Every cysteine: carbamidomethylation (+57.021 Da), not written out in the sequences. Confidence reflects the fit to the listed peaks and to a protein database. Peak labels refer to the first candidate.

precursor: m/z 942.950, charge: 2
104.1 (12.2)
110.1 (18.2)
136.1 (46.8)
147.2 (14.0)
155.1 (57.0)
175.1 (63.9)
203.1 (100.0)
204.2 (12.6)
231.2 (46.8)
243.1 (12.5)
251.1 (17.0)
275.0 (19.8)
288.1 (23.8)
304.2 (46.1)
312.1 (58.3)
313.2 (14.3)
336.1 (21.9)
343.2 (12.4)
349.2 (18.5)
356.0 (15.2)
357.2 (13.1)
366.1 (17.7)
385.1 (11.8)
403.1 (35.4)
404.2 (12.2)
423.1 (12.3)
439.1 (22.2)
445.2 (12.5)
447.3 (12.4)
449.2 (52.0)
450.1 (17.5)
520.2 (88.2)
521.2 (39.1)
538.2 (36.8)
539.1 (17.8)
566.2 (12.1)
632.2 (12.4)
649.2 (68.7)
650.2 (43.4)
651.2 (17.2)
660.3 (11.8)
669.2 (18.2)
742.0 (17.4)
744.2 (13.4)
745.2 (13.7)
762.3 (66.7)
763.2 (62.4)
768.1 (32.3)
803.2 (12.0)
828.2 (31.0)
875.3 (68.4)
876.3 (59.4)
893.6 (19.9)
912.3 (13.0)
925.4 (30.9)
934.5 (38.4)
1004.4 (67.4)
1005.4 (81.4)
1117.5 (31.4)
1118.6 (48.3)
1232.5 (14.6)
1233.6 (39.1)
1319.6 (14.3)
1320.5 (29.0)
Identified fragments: 175.1 is y1 | 312.1 is y2 | 449.2 is y3 | 520.2 is y4 | 649.2 is y5 | 762.3 is y6 | 875.3 is y7 | 1004.4 is y8 | 1117.5 is y9 | 1232.5 is y10 | 1319.6 is y11 | 660.3 is y11^2 | 742.0 is y12^2 | 893.6 is y15^2 | 231.2 is b2 | 288.1 is b3 | 403.1 is b4 | 566.2 is b5 | 768.1 is b7 | 632.2 is y5-17 | 744.2 is y6-18 | 385.1 is b4-18 | 203.1 is a2 | 104.1 is immonium M | 110.1 is immonium H | 136.1 is immonium Y | 404.2 is b4+i | 450.1 is y3+i | 521.2 is y4+i
Sequences that fit:
1) VMGDYSDIEIIEAHHR - 99%
Calculated monoisotopic mass: 1883.8836 Da | Bonds covered: 15 of 15 | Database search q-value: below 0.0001 | Order not fixed by the main ion series: none

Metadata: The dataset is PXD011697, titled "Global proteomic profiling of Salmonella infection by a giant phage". Sampled organism(s): Salmonella phage SPN3US. Experimental condition: material: cells; medium: M9CA medium with glucose. The proteins had been digested by trypsin. The measurements were made on Orbitrap Fusion Lumos. Fragments were measured at unit resolution, so match them within 0.5 m/z.